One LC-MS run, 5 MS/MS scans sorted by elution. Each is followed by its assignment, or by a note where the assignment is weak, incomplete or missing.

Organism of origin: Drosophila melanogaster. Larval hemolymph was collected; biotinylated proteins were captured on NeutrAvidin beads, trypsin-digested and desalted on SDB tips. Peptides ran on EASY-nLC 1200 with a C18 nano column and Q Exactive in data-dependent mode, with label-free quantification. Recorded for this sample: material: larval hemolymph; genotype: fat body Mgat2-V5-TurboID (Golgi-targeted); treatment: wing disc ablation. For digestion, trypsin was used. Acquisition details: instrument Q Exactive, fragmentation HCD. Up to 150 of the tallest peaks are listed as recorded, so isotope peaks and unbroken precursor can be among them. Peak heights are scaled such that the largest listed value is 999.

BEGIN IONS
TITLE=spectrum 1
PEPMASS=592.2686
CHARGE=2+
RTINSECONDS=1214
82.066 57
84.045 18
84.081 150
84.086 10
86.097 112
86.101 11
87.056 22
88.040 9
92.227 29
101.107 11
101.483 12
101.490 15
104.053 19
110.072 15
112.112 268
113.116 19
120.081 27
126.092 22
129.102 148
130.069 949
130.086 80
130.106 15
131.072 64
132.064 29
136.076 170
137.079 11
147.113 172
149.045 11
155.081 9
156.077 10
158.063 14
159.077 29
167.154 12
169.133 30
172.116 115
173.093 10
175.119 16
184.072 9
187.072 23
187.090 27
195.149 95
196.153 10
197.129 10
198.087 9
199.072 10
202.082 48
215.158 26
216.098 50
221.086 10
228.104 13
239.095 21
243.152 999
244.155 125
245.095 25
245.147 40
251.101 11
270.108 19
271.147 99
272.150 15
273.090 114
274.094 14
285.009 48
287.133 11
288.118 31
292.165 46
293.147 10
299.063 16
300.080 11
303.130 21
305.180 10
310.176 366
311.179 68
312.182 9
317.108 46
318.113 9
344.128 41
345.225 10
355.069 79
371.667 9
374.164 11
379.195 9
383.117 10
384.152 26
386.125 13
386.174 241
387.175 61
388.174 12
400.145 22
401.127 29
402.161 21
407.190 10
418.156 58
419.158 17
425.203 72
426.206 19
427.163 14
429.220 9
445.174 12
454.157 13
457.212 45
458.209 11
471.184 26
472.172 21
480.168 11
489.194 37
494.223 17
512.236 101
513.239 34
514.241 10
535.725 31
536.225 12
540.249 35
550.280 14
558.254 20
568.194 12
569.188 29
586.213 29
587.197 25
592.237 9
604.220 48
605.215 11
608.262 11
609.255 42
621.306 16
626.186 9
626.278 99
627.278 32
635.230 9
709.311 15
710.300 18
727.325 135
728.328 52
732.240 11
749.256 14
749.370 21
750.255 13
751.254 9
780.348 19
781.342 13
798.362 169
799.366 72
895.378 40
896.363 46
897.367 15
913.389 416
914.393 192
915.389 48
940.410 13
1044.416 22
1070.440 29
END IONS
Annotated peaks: no ion series assigned
Peptide matches: no reliable match

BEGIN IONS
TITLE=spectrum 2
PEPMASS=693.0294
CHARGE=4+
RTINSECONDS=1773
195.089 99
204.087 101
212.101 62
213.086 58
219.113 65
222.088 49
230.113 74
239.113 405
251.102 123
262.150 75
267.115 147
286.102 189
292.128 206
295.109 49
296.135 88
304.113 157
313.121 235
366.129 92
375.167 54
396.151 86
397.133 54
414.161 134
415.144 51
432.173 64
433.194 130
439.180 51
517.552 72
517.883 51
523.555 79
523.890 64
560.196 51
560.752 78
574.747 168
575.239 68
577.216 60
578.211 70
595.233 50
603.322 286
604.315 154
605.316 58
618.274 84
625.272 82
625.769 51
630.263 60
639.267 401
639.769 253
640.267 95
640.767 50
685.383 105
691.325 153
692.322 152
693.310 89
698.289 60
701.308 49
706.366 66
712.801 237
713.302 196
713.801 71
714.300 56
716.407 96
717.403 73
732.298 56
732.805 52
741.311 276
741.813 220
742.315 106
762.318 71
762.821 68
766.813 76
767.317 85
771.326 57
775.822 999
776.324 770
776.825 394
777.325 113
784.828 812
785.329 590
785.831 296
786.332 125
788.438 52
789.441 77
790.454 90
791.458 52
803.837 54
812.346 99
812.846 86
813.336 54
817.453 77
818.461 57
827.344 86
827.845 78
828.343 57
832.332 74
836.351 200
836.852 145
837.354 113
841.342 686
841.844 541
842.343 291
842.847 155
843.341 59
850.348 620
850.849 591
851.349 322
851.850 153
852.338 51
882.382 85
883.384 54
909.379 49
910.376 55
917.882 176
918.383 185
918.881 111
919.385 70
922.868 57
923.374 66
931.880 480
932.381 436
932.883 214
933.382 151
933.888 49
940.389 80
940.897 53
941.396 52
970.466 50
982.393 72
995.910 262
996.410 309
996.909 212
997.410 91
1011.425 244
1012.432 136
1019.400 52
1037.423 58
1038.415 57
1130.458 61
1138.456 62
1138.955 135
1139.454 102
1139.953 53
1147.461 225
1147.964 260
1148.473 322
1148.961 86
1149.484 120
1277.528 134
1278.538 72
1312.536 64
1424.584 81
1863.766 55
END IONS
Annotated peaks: 313.121 is y2, 239.113 is b2, 296.135 is b3, 433.194 is b4, 618.274 is b6, 882.382 is b8, 1011.425 is b9, 574.747 is b10++, 1277.528 is b11, 639.267 is b11++, 1424.584 is b12, 712.801 is b12++, 741.311 is b13++, 784.828 is b14++, 523.555 is b14+++, 850.348 is b15++, 931.880 is b16++, 995.910 is b17++, 1147.461 is b20++, 295.109 is y2-H2O, 701.308 is b7-H2O, 630.263 is b11-H2O++, 775.822 is b14-H2O++, 841.342 is b15-H2O++, 922.868 is b16-H2O++, 1037.423 is b18-H2O++, 1138.456 is b20-H2O++, 1138.955 is b20-NH3++, 195.089 is int HG, 212.101 is int QT-H2O, 230.113 is int QT, 286.102 is int TSD-H2O, 292.128 is int YQ, 304.113 is int TSD, 366.129 is int SDY, 396.151 is int EHE, 432.173 is int QTSD, 523.890 is b14+++ iso1, 639.769 is b11++ iso1, 640.267 is b11++ iso2, 640.767 is b11++ iso3, 713.302 is b12++ iso1, 713.801 is b12++ iso2, 714.300 is b12++ iso3, 741.813 is b13++ iso1, 742.315 is b13++ iso2, 776.324 is b14-H2O++ iso1, 776.825 is b14-H2O++ iso2, 777.325 is b14-H2O++ iso3, 785.329 is b14++ iso1, 785.831 is b14++ iso2, 786.332 is b14++ iso3, 841.844 is b15-H2O++ iso1, 842.343 is b15-H2O++ iso2, 842.847 is b15-H2O++ iso3, 850.849 is b15++ iso1, 851.349 is b15++ iso2, 851.850 is b15++ iso3, 883.384 is b8 iso1, 923.374 is b16-H2O++ iso1, 932.381 is b16++ iso1, 932.883 is b16++ iso2, 933.382 is b16++ iso3, 996.410 is b17++ iso1, 996.909 is b17++ iso2, 997.410 is b17++ iso3, 1012.432 is b9 iso1, 1139.454 is b20-NH3++ iso1, 1139.953 is b20-NH3++ iso2, 1147.964 is b20++ iso1, 1148.473 is b20++ iso2, 1278.538 is b11 iso1
Peptide matches:
1) THGHGQTYEHEFGSMYQTSDYMY 99%
Explained intensity: 72% | Cleavages seen: 16 of 22 | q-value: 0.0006 | Protein's organism: Drosophila melanogaster

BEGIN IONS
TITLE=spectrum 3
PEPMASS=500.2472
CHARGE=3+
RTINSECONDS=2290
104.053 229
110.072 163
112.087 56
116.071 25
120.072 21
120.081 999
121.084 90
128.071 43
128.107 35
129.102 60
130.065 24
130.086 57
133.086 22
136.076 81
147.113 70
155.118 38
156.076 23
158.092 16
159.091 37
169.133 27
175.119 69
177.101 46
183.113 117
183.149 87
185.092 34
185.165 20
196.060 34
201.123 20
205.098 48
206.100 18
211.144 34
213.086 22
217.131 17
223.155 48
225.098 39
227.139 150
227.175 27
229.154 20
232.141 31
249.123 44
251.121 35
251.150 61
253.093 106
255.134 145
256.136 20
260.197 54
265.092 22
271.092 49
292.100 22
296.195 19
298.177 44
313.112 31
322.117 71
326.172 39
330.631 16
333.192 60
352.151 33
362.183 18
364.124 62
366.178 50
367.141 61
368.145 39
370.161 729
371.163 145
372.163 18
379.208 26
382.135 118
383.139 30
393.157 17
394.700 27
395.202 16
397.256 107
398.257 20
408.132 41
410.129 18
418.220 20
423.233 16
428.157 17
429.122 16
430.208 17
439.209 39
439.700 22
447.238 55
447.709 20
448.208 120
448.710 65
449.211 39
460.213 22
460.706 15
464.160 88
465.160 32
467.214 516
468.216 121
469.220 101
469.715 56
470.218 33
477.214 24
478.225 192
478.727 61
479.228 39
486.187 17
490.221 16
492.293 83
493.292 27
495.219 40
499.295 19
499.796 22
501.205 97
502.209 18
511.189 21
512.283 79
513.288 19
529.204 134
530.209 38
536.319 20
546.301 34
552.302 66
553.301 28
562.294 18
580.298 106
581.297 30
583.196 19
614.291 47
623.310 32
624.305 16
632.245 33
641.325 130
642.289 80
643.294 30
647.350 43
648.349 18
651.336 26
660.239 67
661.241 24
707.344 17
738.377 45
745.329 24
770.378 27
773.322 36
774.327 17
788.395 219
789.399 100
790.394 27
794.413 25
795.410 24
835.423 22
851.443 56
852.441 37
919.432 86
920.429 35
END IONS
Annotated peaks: 147.113 is y1, 260.197 is y2, 397.256 is y3, 512.283 is y4, 641.325 is y5, 788.395 is y6, 394.700 is y6++, 919.432 is y7, 255.134 is b2, 370.161 is b3, 467.214 is b4, 580.298 is b5, 129.102 is y1-H2O, 130.086 is y1-NH3, 623.310 is y5-H2O, 770.378 is y6-H2O, 614.291 is y10-NH3++, 352.151 is b3-H2O, 227.139 is a2, 552.302 is a5, 183.149 is int PL-CO, 185.092 is int DP-CO, 211.144 is int PL, 213.086 is int DP, 223.155 is int HI-CO, 225.098 is int DH-CO, 251.150 is int HI, 253.093 is int DH, 326.172 is int DPL, 364.124 is int EDH-H2O, 366.178 is int DHI, 382.135 is int EDH, 495.219 is int EDHI, 529.204 is int FEDH, 104.053 is imm(M), 110.072 is imm(H), 120.081 is imm(F), 121.084 is imm(F) iso1, 256.136 is b2 iso1, 371.163 is b3 iso1, 372.163 is b3 iso2, 383.139 is int EDH iso1, 395.202 is y6++ iso1, 398.257 is y3 iso1, 468.216 is b4 iso1, 513.288 is y4 iso1, 530.209 is int FEDH iso1, 553.301 is a5 iso1, 581.297 is b5 iso1, 789.399 is y6 iso1, 920.429 is y7 iso1
Peptide matches:
1) [+26.0157]-VEDPLMFEDHIK 90%
Explained intensity: 60% | Cleavages seen: 10 of 11 | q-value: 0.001 | Protein's organism: Drosophila melanogaster

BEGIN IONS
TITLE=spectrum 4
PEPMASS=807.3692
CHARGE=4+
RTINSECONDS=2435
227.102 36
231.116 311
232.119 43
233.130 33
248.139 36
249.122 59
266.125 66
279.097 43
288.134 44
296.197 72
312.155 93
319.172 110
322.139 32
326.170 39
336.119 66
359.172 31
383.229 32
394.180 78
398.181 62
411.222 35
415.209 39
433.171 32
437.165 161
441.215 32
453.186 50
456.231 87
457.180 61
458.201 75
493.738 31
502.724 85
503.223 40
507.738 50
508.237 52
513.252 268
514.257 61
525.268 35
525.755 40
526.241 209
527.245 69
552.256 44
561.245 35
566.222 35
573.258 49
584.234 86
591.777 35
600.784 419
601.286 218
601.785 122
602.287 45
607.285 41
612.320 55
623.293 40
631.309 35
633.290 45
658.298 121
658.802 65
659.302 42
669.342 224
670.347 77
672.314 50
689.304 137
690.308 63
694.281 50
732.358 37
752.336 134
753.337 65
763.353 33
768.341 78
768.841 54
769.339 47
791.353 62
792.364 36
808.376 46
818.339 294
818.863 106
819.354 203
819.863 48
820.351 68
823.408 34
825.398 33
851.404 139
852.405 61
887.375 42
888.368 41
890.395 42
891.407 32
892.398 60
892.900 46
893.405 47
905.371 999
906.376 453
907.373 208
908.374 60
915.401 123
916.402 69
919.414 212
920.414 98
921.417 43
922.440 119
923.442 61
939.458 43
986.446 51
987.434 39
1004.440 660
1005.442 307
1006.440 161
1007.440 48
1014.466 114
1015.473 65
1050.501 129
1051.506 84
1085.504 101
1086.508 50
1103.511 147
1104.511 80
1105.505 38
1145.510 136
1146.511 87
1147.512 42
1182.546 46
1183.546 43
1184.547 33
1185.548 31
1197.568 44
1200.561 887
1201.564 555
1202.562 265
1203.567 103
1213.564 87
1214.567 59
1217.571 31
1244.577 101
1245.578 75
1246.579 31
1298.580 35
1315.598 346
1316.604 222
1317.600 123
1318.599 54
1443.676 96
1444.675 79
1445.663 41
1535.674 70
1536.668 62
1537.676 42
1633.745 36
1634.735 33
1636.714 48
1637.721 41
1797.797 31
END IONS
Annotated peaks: 319.172 is y3, 456.231 is y4, 513.252 is y5, 612.320 is y6, 669.342 is y7, 818.339 is y8, 905.371 is y9, 453.186 is y9++, 1004.440 is y10, 502.724 is y10++, 1103.511 is y11, 552.256 is y11++, 1200.561 is y12, 600.784 is y12++, 1535.674 is y15, 768.341 is y15++, 1636.714 is y16, 818.863 is y16++, 892.398 is y17++, 231.116 is b2, 394.180 is b3, 791.353 is b6, 919.414 is b7, 1145.510 is b9, 573.258 is b9++, 1244.577 is b10, 1443.676 is b12, 326.170 is y7-H2O++, 1085.504 is y11-H2O, 1182.546 is y12-H2O, 591.777 is y12-H2O++, 1298.580 is b11-NH3, 227.102 is int PE, 249.122 is int FT, 266.125 is int HQ, 279.097 is int YD, 296.197 is int PVV, 312.155 is int DPV, 322.139 is int TGY, 336.119 is int GYD, 383.229 is int PVVS, 398.181 is int PYH, 411.222 is int DPVV, 433.171 is int GYDP, 437.165 is int TGYD, 525.268 is int PEVAQ, 526.241 is int PYHQ, 561.245 is int YPYH, 623.293 is int PYHQP, 752.336 is int PYHQPE, 232.119 is b2 iso1, 503.223 is y10++ iso1, 514.257 is y5 iso1, 527.245 is int PYHQ iso1, 601.286 is y12++ iso1, 601.785 is y12++ iso2, 602.287 is y12++ iso3, 670.347 is y7 iso1, 753.337 is int PYHQPE iso1, 768.841 is y15++ iso1, 769.339 is y15++ iso2, 892.900 is y17++ iso1, 893.405 is y17++ iso2, 906.376 is y9 iso1, 907.373 is y9 iso2, 908.374 is y9 iso3, 920.414 is b7 iso1, 921.417 is b7 iso2, 1005.442 is y10 iso1, 1006.440 is y10 iso2, 1007.440 is y10 iso3, 1086.508 is y11-H2O iso1, 1104.511 is y11 iso1, 1105.505 is y11 iso2, 1146.511 is b9 iso1, 1147.512 is b9 iso2, 1183.546 is y12-H2O iso1, 1184.547 is y12-H2O iso2, 1185.548 is y12-H2O iso3, 1201.564 is y12 iso1, 1202.562 is y12 iso2, 1203.567 is y12 iso3, 1245.578 is b10 iso1, 1246.579 is b10 iso2, 1444.675 is b12 iso1, 1536.668 is y15 iso1, 1537.676 is y15 iso2, 1637.721 is y16 iso1
Peptide matches:
1) MVYPYHQPEVAQFTGYDPVVSC[+45.9877]GVGHGSR 90%
Protein's organism: Drosophila melanogaster

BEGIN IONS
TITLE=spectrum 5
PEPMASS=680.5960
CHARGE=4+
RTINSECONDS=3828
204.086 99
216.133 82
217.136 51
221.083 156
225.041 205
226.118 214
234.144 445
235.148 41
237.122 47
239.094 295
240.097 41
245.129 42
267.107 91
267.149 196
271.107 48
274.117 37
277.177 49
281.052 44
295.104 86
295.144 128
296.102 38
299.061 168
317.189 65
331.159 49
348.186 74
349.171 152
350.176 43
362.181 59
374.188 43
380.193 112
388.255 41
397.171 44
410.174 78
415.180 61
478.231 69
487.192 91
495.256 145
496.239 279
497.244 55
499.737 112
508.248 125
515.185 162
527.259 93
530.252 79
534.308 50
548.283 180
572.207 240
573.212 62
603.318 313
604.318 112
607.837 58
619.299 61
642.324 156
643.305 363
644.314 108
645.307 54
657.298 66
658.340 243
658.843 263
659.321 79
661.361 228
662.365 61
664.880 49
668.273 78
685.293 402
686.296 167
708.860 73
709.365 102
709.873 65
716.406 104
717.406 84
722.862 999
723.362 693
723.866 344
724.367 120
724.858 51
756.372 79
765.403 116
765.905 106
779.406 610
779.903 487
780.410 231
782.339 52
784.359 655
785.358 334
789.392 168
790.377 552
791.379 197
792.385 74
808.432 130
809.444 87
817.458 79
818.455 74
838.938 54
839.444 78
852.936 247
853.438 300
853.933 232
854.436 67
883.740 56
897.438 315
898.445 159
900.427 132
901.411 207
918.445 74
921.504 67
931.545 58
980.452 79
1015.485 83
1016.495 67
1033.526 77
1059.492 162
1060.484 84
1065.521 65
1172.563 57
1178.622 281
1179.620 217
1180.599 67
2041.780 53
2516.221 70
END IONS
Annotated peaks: 234.144 is y2, 349.171 is y3, 496.239 is y4, 643.305 is y5, 790.377 is y6, 918.445 is y7, 1015.485 is y8, 508.248 is y8++, 515.185 is b4, 572.207 is b5, 685.293 is b6, 784.359 is b7, 897.438 is b8, 1065.521 is b10, 1178.622 is b11, 658.340 is b12++, 722.862 is b13++, 779.406 is b14++, 852.936 is b15++, 216.133 is y2-H2O, 331.159 is y3-H2O, 478.231 is y4-H2O, 900.427 is y7-H2O, 901.411 is y7-NH3, 499.737 is y8-NH3++, 487.192 is a4, 657.298 is a6, 226.118 is int PQ, 245.129 is int FP, 267.107 is int HE, 267.149 is int FF-CO, 295.144 is int FF, 362.181 is int IHE-H2O, 380.193 is int IHE, 527.259 is int HEIF, 548.283 is int PAIHE, 661.361 is int PAIHEI, 235.148 is y2 iso1, 350.176 is y3 iso1, 497.244 is y4 iso1, 573.212 is b5 iso1, 644.314 is y5 iso1, 658.843 is b12++ iso1, 662.365 is int PAIHEI iso1, 686.296 is b6 iso1, 723.362 is b13++ iso1, 723.866 is b13++ iso2, 724.367 is b13++ iso3, 779.903 is b14++ iso1, 780.410 is b14++ iso2, 785.358 is b7 iso1, 791.379 is y6 iso1, 792.385 is y6 iso2, 853.438 is b15++ iso1, 853.933 is b15++ iso2, 854.436 is b15++ iso3, 898.445 is b8 iso1, 1016.495 is y8 iso1, 1179.620 is b11 iso1
Peptide matches:
1) DDFHGLVLPAIHEIFPQFFFN[+0.9840]SK 95%
Explained intensity: 71% | Cleavages seen: 17 of 22 | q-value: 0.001 | Protein's organism: Drosophila melanogaster